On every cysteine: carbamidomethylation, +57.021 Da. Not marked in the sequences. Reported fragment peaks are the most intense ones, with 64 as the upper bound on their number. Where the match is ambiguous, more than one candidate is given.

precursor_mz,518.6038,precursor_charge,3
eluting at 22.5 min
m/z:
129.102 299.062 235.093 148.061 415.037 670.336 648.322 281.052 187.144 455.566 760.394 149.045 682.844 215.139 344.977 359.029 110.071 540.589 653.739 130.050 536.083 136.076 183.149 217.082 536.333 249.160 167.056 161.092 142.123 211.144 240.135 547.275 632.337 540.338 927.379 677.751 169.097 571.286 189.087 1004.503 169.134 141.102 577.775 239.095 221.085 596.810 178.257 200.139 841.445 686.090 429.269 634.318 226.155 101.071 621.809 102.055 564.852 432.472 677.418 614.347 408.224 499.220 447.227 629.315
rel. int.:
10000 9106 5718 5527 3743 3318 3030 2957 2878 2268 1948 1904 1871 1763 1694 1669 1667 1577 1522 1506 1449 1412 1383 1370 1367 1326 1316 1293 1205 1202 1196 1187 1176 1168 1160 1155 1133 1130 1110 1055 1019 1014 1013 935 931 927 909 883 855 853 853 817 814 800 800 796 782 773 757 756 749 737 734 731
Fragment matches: y1 148.061, y4 499.220, y7 841.445, y8 1004.503, y9^2+ 571.286, y10^2+ 621.809, y11^2+ 670.336, y11^3+ 447.227, b2 215.139, y1-H2O 130.050, a2 187.144, E immonium 102.055, H immonium 110.071, Y immonium 136.076
Suggested sequence: LTPTHYLTKHDVE, 0.99
Modified residues: none
Error: +0.7 ppm
Share of listed intensity explained: 22%
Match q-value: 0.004
Source protein: Dolichyl-diphosphooligosaccharide--protein glycosyltransferase subunit 2 (RPN2, P04844)
Taxon: Homo sapiens
Peptide ends: one end was not made by the enzyme
Order not fixed by the main ion series: L1-T2, L7-K9, H10-V12

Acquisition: Sample origin: Homo sapiens. The study examines how ACAD10 and ACAD11 metabolize 4-hydroxy fatty acids and how ACAD10 is internally cleaved during maturation. This dataset contains proteomic analysis of HA-tagged ACAD10 pulled down from HepG2 cells, used to map the internal cleavage site of ACAD10 by searching with trypsin or GluC (semi-specific) digestion settings. Sample details: material: cell lysate affinity pull-down; extract: anti-HA pull-down. Digestion enzyme: Glu-C. Fragment spectra were generated by HCD and measured on Orbitrap Fusion Lumos.